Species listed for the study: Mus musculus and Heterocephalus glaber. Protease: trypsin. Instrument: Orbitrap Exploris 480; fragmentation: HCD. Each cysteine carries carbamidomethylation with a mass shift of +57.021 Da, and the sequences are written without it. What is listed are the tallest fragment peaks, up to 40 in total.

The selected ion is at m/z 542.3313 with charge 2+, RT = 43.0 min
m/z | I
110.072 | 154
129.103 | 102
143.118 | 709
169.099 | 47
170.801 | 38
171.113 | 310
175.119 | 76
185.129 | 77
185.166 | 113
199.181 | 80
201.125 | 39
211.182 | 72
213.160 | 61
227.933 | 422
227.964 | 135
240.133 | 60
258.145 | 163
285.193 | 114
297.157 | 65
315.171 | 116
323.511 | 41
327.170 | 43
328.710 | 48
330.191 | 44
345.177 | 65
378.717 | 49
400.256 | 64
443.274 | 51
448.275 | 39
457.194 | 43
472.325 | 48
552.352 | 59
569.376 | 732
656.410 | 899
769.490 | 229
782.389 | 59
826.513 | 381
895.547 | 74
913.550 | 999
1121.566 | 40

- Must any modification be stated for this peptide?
  The answer is no.

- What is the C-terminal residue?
  Residue: arginine (R).

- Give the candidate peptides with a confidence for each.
  GLSGLSPALLR
Reliability: firm, 99%

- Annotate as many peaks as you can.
  y1 175.12, y4 472.33, y5 569.38, y5++ 285.19, y6 656.41, y6++ 328.71, y7 769.49, y8 826.51, y9 913.55, b2 171.11, b3 258.15, b4 315.17, y5-NH3 552.35, y9-H2O 895.55, y9-H2O++ 448.28, b3-H2O 240.13, b4-H2O 297.16, a2 143.12, int. AL 185.13, int. LS 201.13, int. SGLS 345.18

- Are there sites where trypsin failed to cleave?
  No missed sites.